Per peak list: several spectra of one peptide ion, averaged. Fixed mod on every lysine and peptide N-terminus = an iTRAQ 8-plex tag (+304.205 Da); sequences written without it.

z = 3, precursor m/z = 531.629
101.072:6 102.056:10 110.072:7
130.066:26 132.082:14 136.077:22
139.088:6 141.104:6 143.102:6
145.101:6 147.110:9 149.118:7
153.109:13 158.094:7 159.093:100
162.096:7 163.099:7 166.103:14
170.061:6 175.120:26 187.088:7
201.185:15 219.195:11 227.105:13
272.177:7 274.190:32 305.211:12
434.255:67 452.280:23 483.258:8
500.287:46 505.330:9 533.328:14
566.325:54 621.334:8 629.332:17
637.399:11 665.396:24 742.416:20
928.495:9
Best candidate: FNVWLEPEVR (prob. 99%)
Mods: only the fixed ones; Molecular formula: C68[13C]7H113N18[15N]O19; Theoretical neutral mass: 1591.8665 Da; Share of listed intensity explained: 58%; Bond coverage: 8 of 9; Order taken from the database: P7-E8
Matched peaks: 102.06 (E immonium), 158.09 (y1-17), 159.09 (W immonium), 175.12 (y1), 227.11 (EP internal), 274.19 (y2), 305.21 (whole tag), 452.28 (b1), 483.26 (y4-17), 500.29 (y4), 566.33 (b2), 629.33 (y5), 637.40 (a3), 665.40 (b3), 742.42 (y6), 928.50 (y7)

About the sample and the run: The sample comes from Escherichia coli. Peptides were fragmented with HCD.